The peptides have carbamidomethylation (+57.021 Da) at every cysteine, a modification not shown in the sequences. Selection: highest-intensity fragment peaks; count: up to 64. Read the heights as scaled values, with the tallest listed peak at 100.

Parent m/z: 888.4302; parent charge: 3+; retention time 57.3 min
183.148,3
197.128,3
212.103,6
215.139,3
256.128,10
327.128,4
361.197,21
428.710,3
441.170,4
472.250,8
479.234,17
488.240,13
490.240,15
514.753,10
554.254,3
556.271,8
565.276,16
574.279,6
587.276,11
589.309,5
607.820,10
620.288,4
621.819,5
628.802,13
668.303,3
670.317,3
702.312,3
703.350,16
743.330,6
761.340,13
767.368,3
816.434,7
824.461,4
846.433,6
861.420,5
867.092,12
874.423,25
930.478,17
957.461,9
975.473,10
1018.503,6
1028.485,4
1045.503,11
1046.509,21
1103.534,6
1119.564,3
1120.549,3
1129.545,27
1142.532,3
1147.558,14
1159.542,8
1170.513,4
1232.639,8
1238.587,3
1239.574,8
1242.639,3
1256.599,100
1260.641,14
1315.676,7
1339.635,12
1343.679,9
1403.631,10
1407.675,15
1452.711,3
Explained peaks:
- int. LT-H2O, 197.128
- int. PN, 212.103
- int. LT, 215.139
- int. PND, 327.128
- y2, 361.197
- b8-H2O^2, 428.710
- int. PNDN, 441.170
- b4, 472.250
- b9-H2O^2, 479.234
- b9^2, 488.240
- y3, 490.240
- b10-H2O^2, 514.753
- int. PNDNL, 554.254
- b11-H2O^2, 565.276
- b11^2, 574.279
- b5, 587.276
- y4, 589.309
- y10-NH3^2, 620.288
- b12-H2O^2, 621.819
- y10^2, 628.802
- y5, 703.350
- b7-H2O, 743.330
- b7, 761.340
- y6, 816.434
- a8, 846.433
- precursor-CH4SO^3, 867.092
- b8, 874.423
- y7, 930.478
- b9-H2O, 957.461
- b9, 975.473
- y8, 1045.503
- b10, 1046.509
- a11, 1119.564
- b11-H2O, 1129.545
- b11, 1147.558
- y9, 1159.542
- a12, 1232.639
- y10-H2O, 1238.587
- y10-NH3, 1239.574
- b12-H2O, 1242.639
- y10, 1256.599
- b12, 1260.641
- y11-CH4SO, 1339.635
- b13-CH4SO, 1343.679
- y11, 1403.631
- b13, 1407.675
- y12-CH4SO, 1452.711
Sequence: RLSDDSSLTATLM[+15.9949]PNDNLNVEWR
Estimated confidence: confident
Modifications: oxidation on M13
Chemical formula: C111H179N33O41S
Precursor error: +1.2 ppm
Share of listed intensity explained: 87%
Bonds covered: 17 of 22
Residues whose order the peaks leave open: R1-D4, W22-R23

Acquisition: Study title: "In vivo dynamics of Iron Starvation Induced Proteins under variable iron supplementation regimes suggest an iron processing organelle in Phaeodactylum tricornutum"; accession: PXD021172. The sample was sourced from Phaeodactylum tricornutum. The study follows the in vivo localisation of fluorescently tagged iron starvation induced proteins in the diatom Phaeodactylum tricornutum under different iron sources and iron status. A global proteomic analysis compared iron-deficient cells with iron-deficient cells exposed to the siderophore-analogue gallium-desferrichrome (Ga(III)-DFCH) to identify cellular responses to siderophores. The sample: material: cells. Proteins were subjected to digestion with trypsin. Instrument for these spectra: Q Exactive Plus.